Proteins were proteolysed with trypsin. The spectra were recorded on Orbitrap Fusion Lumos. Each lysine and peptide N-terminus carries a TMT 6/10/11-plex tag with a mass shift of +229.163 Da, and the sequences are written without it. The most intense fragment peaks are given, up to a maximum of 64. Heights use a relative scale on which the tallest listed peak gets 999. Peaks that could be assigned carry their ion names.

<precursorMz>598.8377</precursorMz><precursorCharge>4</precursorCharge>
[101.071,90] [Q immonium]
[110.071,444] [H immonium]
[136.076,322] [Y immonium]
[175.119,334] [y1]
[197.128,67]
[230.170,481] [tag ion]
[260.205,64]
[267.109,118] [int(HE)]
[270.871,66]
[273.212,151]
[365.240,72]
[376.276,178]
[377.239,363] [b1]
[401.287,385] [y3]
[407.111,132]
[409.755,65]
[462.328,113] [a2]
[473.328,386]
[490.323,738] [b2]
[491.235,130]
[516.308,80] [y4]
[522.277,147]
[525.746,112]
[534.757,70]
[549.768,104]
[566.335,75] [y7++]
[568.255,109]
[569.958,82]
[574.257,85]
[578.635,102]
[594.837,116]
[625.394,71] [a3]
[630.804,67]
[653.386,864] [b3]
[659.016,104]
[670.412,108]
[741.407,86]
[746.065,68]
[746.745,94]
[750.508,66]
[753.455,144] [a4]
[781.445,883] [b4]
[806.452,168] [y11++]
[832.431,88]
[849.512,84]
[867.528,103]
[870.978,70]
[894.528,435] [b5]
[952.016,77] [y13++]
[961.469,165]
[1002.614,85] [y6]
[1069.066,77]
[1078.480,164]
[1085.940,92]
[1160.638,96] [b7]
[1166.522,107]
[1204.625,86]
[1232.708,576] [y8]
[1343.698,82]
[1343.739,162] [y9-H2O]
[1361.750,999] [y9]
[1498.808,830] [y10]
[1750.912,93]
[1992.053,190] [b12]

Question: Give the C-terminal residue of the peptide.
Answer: Arginine [R].

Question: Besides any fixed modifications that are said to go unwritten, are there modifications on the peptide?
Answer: Negative.

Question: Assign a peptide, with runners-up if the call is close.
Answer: FLYQLHETEKEDLIR
Confidence: very high, 99%

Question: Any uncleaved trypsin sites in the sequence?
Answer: 1 skipped, after K10.

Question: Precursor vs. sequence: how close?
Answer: Expected m/z 598.8374; deviation +0.5 ppm.

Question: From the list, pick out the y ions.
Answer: y1, y3, y4, y6, y7, y8, y9, y10, y11 and y13.